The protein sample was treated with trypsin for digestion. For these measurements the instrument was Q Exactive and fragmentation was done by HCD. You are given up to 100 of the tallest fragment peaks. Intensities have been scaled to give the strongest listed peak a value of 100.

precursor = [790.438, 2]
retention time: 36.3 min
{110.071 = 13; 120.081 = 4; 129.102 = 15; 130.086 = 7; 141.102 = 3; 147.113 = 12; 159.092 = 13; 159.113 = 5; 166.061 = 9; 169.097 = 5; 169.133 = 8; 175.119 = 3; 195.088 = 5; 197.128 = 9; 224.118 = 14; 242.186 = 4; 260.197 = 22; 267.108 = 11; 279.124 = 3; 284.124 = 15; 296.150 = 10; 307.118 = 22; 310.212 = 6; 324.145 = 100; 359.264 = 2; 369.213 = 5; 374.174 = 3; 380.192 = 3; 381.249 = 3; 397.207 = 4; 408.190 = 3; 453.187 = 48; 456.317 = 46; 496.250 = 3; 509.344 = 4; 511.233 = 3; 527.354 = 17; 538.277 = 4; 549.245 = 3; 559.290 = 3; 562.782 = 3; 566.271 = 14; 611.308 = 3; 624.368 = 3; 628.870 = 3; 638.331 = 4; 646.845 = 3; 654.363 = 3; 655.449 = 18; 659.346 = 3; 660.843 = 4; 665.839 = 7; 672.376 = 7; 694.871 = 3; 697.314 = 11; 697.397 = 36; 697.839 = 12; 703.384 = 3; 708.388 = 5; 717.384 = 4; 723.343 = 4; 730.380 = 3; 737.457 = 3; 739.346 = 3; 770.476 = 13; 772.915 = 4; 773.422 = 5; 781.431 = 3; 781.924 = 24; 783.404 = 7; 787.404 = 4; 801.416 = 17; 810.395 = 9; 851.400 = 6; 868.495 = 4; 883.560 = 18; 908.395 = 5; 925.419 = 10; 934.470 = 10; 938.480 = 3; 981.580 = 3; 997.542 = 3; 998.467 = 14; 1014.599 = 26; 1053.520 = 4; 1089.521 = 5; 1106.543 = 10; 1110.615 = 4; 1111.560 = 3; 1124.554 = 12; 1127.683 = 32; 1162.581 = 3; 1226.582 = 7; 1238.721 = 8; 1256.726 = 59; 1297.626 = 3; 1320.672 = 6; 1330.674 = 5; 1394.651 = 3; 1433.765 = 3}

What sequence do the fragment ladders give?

Precursor neutral mass is 1578.861 Da (m/z 790.438, charge state 2+).

Reading the y ions from the C-terminus, with water plus a proton (19.018) as the start:
y1 147.113: +128.095 = K
y2 260.197: +113.084 = L/I
y3 359.264: +99.067 = V
y4 456.317: +97.053 = P
y5 527.354: +71.037 = A
y6 655.449: +128.095 = K
y7 770.476: +115.027 = D
y8 883.560: +113.084 = L/I
y9 1014.599: +131.039 = M
y10 1127.683: +113.084 = L/I
y11 1256.726: +129.043 = E
Step from the last y ion to MH+: 323.14 = a gap (could be H + W, in either order)

b series, read from the N-terminus, beginning at a proton (1.007):
b2 324.145: +323.138 = a gap (could be H + W, in either order)
b3 453.187: +129.042 = E
b4 566.271: +113.084 = L/I
b5 697.314: +131.043 = M
b6 810.395: +113.081 = L/I
b7 925.419: +115.024 = D
b8 1053.520: +128.101 = K
b9 1124.554: +71.034 = A
b11 1320.672: +196.118 = a gap (could be P + V, in either order)
b12 1433.765: +113.093 = L/I
Final b -> MH+ less water: 128.09 = K

What the steps support is {323.138}ELMLDKAPVLK; they leave the rest open. Leu and Ile weigh the same, so both are written L.

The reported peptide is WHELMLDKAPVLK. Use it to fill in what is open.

- WH: calculated 323.138, observed 323.138
Calculated mass 1578.859 Da; observed 1578.861 Da.

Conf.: confident
Interpreted peaks: 324.145: b2, 1256.726: y11, 453.187: b3, 456.317: y4, 697.397: y12++, 1127.683: y10, 1014.599: y9, 781.924: p-NH3++, 260.197: y2, 655.449: y6, 883.560: y8, 527.354: y5, 129.102: y1-H2O, 566.271: b4, 159.092: imm(W), 770.476: y7, 110.071: imm(H), 147.113: y1, 1124.554: b9, 697.314: b5, 267.108: internal HE, 925.419: b7, 296.150: a2, 1106.543: b9-H2O, 197.128: internal PV, 810.395: b6, 1238.721: y11-H2O, 169.133: internal PV-CO, 130.086: y1-NH3, 310.212: internal PVL, 1320.672: b11, 169.097: internal AP, 242.186: y2-H2O, 660.843: b11++, 538.277: a4, 1053.520: b8, 717.384: b12++, 511.233: internal HELM, 374.174: internal ELM, 611.308: b10++, 781.431: p-H2O++, 141.102: internal AP-CO, 1433.765: b12, 562.782: b9++, 628.870: y11++, 381.249: internal APVL, 380.192: internal HEL, 359.264: y3